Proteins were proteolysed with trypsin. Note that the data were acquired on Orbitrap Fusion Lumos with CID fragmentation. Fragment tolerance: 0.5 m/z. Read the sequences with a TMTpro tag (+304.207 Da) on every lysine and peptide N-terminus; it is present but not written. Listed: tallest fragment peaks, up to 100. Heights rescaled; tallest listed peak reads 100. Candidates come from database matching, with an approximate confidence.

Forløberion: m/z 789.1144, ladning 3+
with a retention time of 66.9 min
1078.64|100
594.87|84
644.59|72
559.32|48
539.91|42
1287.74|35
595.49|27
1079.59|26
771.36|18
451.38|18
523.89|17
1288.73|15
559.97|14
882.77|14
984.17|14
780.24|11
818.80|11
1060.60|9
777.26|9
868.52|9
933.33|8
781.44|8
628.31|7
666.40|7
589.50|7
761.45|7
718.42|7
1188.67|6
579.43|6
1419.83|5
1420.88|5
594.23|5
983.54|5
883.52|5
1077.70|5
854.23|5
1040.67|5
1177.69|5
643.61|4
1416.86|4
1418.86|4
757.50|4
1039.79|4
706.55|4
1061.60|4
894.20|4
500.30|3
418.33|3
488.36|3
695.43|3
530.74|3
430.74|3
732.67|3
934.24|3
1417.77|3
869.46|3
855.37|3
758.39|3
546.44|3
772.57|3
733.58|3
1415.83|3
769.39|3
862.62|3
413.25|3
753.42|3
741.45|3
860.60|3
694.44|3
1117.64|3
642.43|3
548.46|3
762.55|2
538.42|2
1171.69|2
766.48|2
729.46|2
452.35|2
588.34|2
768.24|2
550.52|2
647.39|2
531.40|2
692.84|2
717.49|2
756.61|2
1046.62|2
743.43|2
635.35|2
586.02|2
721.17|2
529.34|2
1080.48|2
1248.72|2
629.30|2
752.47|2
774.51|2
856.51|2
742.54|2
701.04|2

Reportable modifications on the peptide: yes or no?
The answer is no.

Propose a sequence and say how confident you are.
LQGSAVDAAAVPLSDSQK
Conf.: 99%

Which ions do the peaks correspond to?
418.33,b1+
451.38,y1+
452.35,y1+ iso1
523.89,b8++
539.91,y7++
546.44,b2+
559.32,b9++
579.43,y2+
594.87,b10++
644.59,b11++
666.40,y3+
753.42,y12++
761.45,b5+
762.55,b5+ iso1
860.60,b6+
868.52,y5+
869.46,y5+ iso1
1046.62,b8+
1060.60,y7-H2O+
1078.64,y7+
1079.59,y7+ iso1
1117.64,b9+
1177.69,y8+
1188.67,b10+
1248.72,y9+
1287.74,b11+
1288.73,b11+ iso1

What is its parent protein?
Protein 4.1 homolog (cora, Q9V8R9), residues 666 to 683.

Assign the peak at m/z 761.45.
The peak at m/z 761.45 is the ion b5+, which here means the first 5 residues (LQGSA), charge 1+.

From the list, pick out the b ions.
b1, b2, b5, b6, b8, b9, b10 and b11.

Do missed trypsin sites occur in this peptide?
The peptide contains none.